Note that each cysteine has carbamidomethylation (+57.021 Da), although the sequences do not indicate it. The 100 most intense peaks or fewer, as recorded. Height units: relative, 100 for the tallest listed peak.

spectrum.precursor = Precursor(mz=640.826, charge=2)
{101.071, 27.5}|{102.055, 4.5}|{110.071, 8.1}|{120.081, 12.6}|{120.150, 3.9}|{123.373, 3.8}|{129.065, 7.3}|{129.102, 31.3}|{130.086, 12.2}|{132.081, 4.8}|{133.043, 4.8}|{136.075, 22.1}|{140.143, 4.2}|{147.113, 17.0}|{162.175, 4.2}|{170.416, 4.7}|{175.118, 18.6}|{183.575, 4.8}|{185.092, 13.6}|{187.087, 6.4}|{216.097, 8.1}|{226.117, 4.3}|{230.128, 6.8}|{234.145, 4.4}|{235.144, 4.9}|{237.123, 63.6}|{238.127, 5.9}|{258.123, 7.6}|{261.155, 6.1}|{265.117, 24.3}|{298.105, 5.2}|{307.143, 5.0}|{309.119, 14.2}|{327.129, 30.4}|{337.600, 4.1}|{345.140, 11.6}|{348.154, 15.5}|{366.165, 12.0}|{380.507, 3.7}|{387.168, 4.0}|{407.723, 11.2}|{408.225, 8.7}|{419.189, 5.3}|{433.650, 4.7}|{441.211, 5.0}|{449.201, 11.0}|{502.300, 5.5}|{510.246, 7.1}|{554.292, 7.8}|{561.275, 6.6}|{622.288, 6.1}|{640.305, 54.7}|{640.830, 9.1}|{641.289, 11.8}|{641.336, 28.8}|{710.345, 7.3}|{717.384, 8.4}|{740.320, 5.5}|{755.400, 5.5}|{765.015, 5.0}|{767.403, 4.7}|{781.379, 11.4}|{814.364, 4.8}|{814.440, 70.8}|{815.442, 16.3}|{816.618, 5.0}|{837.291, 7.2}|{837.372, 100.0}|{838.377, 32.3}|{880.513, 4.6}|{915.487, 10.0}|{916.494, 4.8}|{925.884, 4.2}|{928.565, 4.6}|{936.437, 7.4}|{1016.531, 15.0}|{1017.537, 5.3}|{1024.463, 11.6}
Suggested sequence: TYTTPGASQINK
Match confidence: 0.99
Chemical formula: C55H89N15O20
Calculated mass: 1279.6408 Da
Explained intensity: 43%
Backbone bonds with an ion: 7 of 11
From protein: Striatin-like (LOC116294898, A0A6P8I0P0)
Residues: 723-734
Observed mass: 1279.637 Da
Residues whose order the peaks leave open: T1-Y2, G6-S8, Q9-I10
Fragment matches: 101.071 imm Q, 129.102 y1-H2O, 130.086 y1-NH3, 136.075 imm Y, 147.113 y1, 216.097 internal-GAS, 226.117 internal-PGA, 237.123 a2, 238.127 a2 M+1, 261.155 y2, 265.117 b2, 348.154 b3-H2O, 366.165 b3, 407.723 y8++, 408.225 y8++ M+1, 441.211 internal-PGASQ, 449.201 b4-H2O, 502.300 y4, 554.292 internal-PGASQI, 717.384 y7, 814.440 y8, 815.442 y8 M+1, 915.487 y9, 916.494 y9 M+1, 1016.531 y10, 1017.537 y10 M+1

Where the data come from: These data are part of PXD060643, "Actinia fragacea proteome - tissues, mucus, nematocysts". The sample was obtained from Actinia fragacea. Conditions of this sample: material: nematocysts; extract: SDT buffer protein extract, trypsin digest. Digestion was done with trypsin. The data come from Q Exactive HF.